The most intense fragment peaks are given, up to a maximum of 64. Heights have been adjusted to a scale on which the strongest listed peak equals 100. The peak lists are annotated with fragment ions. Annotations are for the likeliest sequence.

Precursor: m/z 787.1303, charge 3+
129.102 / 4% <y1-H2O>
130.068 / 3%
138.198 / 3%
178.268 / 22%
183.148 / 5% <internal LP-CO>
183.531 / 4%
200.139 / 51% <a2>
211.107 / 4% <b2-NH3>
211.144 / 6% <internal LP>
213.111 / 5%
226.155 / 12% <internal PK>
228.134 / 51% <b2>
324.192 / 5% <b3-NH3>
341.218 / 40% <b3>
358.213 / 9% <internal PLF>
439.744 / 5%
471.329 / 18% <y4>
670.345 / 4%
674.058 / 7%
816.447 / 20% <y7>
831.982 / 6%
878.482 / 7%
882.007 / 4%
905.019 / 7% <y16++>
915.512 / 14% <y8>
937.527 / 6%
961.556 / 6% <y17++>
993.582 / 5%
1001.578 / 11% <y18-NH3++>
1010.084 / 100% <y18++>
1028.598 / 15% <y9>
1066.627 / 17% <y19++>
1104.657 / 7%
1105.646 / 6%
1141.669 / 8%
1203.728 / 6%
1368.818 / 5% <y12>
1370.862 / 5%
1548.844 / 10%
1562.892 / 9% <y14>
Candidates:
* NLLPLFVGHNLLLVSEEPKVK: confident
Modified residues: none
Explained intensity: 77%
Cleavages seen: 10 of 20
Protein match: Large ribosomal subunit protein uL10m (Mrpl10, Q3TBW2)
Residues: 142-162
Protein's organism: Mus musculus
Stretches of unproven order: N1-L2, F6-V7, G8-H9, N10-L12, S15-E17, P18-K21

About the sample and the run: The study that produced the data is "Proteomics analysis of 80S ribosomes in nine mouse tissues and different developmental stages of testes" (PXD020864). Sample source (organism): Mus musculus. The study profiles the protein composition of 80S monosomes purified from nine adult mouse tissues to look for tissue-specific ribosome heterogeneity. It also profiles testes at 1, 2, 3 and 4 weeks after birth to follow ribosome composition during testis development. Sample details: material: kidney; time: adult; extract: 80S ribosome (monosome) proteins. Enzymatic digestion was performed using trypsin. Spectra were recorded on Orbitrap Fusion Lumos using HCD fragmentation.